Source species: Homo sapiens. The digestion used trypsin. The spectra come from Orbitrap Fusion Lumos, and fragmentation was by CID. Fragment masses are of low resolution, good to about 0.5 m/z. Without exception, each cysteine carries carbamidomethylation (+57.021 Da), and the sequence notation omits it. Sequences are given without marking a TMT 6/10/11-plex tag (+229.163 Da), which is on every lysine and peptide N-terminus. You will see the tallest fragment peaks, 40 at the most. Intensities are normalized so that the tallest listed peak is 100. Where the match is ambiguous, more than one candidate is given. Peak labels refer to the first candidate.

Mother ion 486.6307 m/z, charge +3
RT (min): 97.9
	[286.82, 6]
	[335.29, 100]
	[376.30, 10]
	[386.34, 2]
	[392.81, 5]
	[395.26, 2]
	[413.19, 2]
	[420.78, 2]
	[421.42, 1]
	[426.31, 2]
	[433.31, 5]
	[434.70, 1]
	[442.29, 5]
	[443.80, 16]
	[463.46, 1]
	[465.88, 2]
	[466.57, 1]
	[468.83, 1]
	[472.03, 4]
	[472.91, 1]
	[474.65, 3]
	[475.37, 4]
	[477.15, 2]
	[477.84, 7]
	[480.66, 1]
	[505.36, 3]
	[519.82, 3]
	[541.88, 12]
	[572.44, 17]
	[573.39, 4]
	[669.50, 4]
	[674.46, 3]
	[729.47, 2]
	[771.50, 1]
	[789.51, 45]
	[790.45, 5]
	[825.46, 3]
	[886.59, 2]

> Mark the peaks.
286.82 = y3^2+; 335.29 = y4^2+; 376.30 = y1; 386.34 = b5-H2O^2+; 392.81 = y5^2+; 475.37 = y2; 541.88 = b8^2+; 572.44 = y3; 669.50 = y4; 674.46 = b4; 789.51 = b5; 790.45 = b5 isotope

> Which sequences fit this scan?
PVFTDPPVK
Match probability: 0.99